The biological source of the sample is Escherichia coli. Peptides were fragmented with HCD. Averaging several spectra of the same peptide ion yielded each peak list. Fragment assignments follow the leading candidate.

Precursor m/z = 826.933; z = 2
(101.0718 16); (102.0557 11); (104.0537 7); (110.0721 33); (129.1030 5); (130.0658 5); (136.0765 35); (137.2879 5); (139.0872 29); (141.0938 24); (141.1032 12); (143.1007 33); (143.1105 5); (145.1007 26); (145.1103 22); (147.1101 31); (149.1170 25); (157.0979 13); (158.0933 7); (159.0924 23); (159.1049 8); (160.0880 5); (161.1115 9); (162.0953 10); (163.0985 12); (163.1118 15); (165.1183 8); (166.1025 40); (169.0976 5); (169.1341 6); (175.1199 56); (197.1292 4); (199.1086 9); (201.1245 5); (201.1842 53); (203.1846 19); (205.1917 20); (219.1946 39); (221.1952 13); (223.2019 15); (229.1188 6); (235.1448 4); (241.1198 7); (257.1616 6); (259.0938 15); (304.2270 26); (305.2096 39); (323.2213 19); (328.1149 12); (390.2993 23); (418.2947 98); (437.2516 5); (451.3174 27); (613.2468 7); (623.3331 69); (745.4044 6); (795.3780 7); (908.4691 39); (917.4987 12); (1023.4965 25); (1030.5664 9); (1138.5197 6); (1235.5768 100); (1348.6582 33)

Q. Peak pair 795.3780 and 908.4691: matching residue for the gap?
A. For a gap of 113.0911, the match is leucine or isoleucine (L/I), with residue mass 113.0841.

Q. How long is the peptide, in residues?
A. The peptide is 11 residues long.

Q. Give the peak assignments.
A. 175.12 -> y1+, 437.25 -> y3+, 623.33 -> y4+, 795.38 -> y6+, 908.47 -> y7+, 1023.50 -> y8+, 1138.52 -> y9+, 1235.58 -> y10+, 418.29 -> b1+, 745.40 -> b4+, 158.09 -> y1-NH3+, 257.16 -> y2-NH3+, 390.30 -> a1+, 328.11 -> internal PDD, 613.25 -> internal PDDIGD, 136.08 -> Imm-Y, 159.09 -> Imm-W, 305.21 -> cleaved tag

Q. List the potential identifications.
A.
* (itraq8)-LPDDIGDWYVR [99%]